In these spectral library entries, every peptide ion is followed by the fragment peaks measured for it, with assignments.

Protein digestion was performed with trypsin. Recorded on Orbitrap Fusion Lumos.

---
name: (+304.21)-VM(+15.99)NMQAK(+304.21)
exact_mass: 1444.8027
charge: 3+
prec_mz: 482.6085
moz: [187.071,200.101,212.103,226.822,233.181,243.134,243.354,254.149,262.028,276.162,283.128,300.156,305.214,333.185,341.146,347.453,351.128,352.193,369.141,376.287,398.703,402.251,404.282,426.876,449.271,451.320,463.284,505.292,522.358,551.317,589.487,601.361,626.347,633.389,637.361,643.345,643.411,650.414,664.357,665.360,706.442,745.285,781.450,803.423,947.447,1004.896,1187.527,1249.004]
intensity: [100,5,11,70,5,15,5,8,5,12,6,15,10,9,16,4,5,5,16,4,5,4,36,4,5,42,8,9,41,23,4,10,13,12,5,5,9,8,7,40,6,8,6,6,5,4,5,5]
assignment: [null,null,null,null,null,null,null,null,null,null,null,null,"intact tag",null,null,null,null,null,null,"a1",null,null,"b1",null,null,"y1",null,null,"y2","b2",null,"b3-CH4SO",null,"y3-NH3","a3",null,null,"y3",null,"b3",null,null,"y4",null,null,null,null,null]
Posterior probability: 99%

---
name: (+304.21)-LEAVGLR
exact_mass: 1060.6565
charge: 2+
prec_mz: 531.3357
moz: [175.118,226.815,226.831,230.169,232.177,233.180,271.176,288.204,305.215,320.856,321.191,328.198,345.224,363.870,364.205,387.560,390.304,396.893,418.298,425.256,427.266,434.259,434.589,444.292,451.319,472.267,480.780,508.341,515.329,545.301,547.340,580.838,594.340,594.836,609.388,618.377,637.380,642.866,644.372,650.882,651.377,686.915,700.906,701.417,717.372,717.444,726.413,745.431,757.455,774.467,777.449,829.490,832.499,882.511,883.500,887.540,888.516,899.527,900.526,901.525,905.539,929.520,930.524]
intensity: [15,7,3,1,2,3,3,1,4,9,2,8,3,11,4,4,3,5,7,4,2,3,3,3,6,2,11,11,18,14,10,6,4,11,6,18,9,2,5,3,7,3,3,1,1,8,1,2,2,18,3,5,2,2,17,4,2,3,84,100,26,6,7]
assignment: ["y1",null,null,null,null,null,"y2-NH3","y2","intact tag",null,null,"y3-NH3","y3",null,null,null,"a1",null,"b1",null,"y4-NH3",null,null,"y4",null,null,null,null,"y5",null,"b2",null,null,null,null,"b3",null,null,"y6",null,null,null,null,null,null,"b4",null,null,null,"b5",null,null,null,null,null,null,null,null,null,null,null,null,null]
Posterior probability: 99%

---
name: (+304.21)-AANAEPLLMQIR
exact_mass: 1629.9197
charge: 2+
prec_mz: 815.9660
moz: [175.119,226.811,226.827,230.170,232.178,233.181,271.176,305.216,330.675,340.211,348.258,376.251,399.236,418.298,419.296,429.736,447.290,451.319,477.059,509.274,530.277,542.822,547.301,561.334,577.380,582.360,597.284,607.835,632.370,660.339,661.388,679.413,719.466,733.422,745.397,750.454,761.410,774.472,807.453,848.507,853.494,870.522,947.571,971.553,999.571,1041.517,1070.606,1084.643,1134.601,1136.540,1142.616,1143.604,1184.648,1193.557,1255.680,1326.721,1398.760,1452.770,1454.765,1469.797,1470.795,1474.806,1499.796,1502.800]
intensity: [15,13,39,6,6,7,4,10,9,7,9,18,4,6,4,7,8,16,4,4,3,4,5,9,3,4,5,4,9,6,7,26,4,5,6,3,36,8,9,10,6,46,5,8,8,3,8,8,8,5,12,24,10,17,22,6,4,12,7,49,100,60,6,4]
assignment: ["y1",null,null,null,null,null,"y2-NH3","intact tag",null,null,"a1","b1","y3-NH3",null,"a2",null,"b2",null,null,null,"y4-NH3",null,"y4","b3",null,null,null,null,"b4",null,null,null,null,"a5",null,null,"b5",null,"prec-NH3++",null,"y7-NH3","y7",null,"b7","y8",null,"y9","b8",null,null,null,null,"y10",null,"y11","b10-NH3",null,null,null,null,null,null,null,null]
Posterior probability: 99%

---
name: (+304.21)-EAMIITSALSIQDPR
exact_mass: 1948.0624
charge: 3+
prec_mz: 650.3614
moz: [171.076,175.118,197.128,226.821,232.139,233.179,240.134,242.113,244.092,255.144,266.149,272.171,305.214,310.212,341.182,346.201,347.167,370.171,375.212,387.200,403.222,416.718,431.754,434.255,451.320,452.756,473.272,482.277,505.293,507.784,515.255,516.788,522.358,552.305,578.310,608.339,628.339,635.332,636.333,664.341,691.392,715.371,721.422,735.375,745.498,748.417,749.416,805.434,828.454,832.427,862.499,899.490,904.506,945.529,963.548,986.523,988.539,1003.575,1032.568,1050.580,1087.568,1103.603,1121.617,1200.663]
intensity: [4,9,3,19,7,2,2,3,2,7,3,100,3,1,1,1,3,2,11,1,3,1,10,6,4,2,7,10,20,6,5,6,1,2,7,5,8,4,80,2,5,25,5,1,2,3,94,15,14,12,14,7,4,3,2,9,2,2,3,2,12,1,1,2]
assignment: [null,"y1",null,null,null,null,null,null,"int(QD)","y2-NH3",null,"y2","intact tag",null,null,null,null,"y3-NH3",null,"y3",null,null,null,"b1",null,null,null,null,"b2",null,"y4",null,null,null,null,"a3","y5",null,"b3",null,null,"y6","a4",null,null,null,"b4",null,"y7",null,"b5","y8",null,"b6-H2O","b6","y9",null,null,"b7-H2O","b7","y10","b8-H2O","b8","y11"]
Posterior probability: 99%

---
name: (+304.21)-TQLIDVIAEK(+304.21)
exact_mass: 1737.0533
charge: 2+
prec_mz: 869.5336
moz: [136.076,226.811,226.827,227.103,230.171,232.177,233.181,305.215,382.728,398.731,406.262,424.288,434.254,451.320,452.284,532.839,533.342,534.320,538.350,580.364,581.324,582.325,582.376,582.876,617.892,633.390,647.406,651.401,653.410,668.358,669.360,682.419,760.487,760.953,761.451,764.460,770.407,780.393,796.452,797.395,798.402,860.528,863.552,867.487,875.516,918.023,927.487,928.494,974.585,978.578,1014.557,1087.671,1091.661,1158.704,1204.756,1287.748,1317.654,1318.655,1559.929,1576.923,1577.934,1578.707,1578.958,1581.934]
intensity: [10,15,49,8,6,10,15,20,5,7,12,6,7,40,22,13,18,29,16,13,10,25,8,9,16,10,24,27,10,11,40,8,18,12,19,22,53,13,11,15,100,5,14,16,38,5,10,15,25,19,10,16,9,10,5,6,8,9,5,22,41,6,16,6]
assignment: [null,null,null,null,null,null,null,"intact tag",null,null,"b1",null,null,"y1",null,null,null,"b2",null,"y2",null,null,null,null,null,"y3-H2O","b3","y3",null,null,null,null,"b4",null,null,null,null,null,null,null,null,"prec-H2O++","y5",null,"b5",null,null,null,"b6","y6",null,"b7","y7","b8","y8","b9",null,null,null,null,null,null,null,null]
Posterior probability: 99%